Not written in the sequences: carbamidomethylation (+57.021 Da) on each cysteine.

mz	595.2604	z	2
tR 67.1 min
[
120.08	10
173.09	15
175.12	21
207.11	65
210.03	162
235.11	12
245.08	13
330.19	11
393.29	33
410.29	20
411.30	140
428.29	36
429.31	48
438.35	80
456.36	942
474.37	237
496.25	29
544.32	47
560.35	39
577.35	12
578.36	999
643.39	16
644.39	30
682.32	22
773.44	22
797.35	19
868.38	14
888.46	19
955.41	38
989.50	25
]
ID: SFSADADGYTR [highly likely, 90%]
Intensity explained: 7%
Bonds covered: 6 of 10
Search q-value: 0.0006
Protein's organism: Mycobacterium tuberculosis
Observed mass: 1188.506 Da
Order taken from the database: S1-F2, A6-D7, G8-T10
Explained peaks:
[
120.08	10 F immonium
173.09	15 unassigned
175.12	21 y1
207.11	65 a2
210.03	162 unassigned
235.11	12 b2
245.08	13 unassigned
330.19	11 unassigned
393.29	33 unassigned
410.29	20 unassigned
411.30	140 unassigned
428.29	36 unassigned
429.31	48 unassigned
438.35	80 unassigned
456.36	942 unassigned
474.37	237 unassigned
496.25	29 y4
544.32	47 unassigned
560.35	39 unassigned
577.35	12 unassigned
578.36	999 unassigned
643.39	16 unassigned
644.39	30 unassigned
682.32	22 y6
773.44	22 unassigned
797.35	19 y7
868.38	14 y8
888.46	19 unassigned
955.41	38 y9
989.50	25 unassigned
]

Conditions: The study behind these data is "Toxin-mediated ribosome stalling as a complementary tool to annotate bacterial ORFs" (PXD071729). The sample material stems from Mycobacterium tuberculosis H37Rv. Digestion of the proteins employed trypsin. Instrument: Orbitrap Eclipse.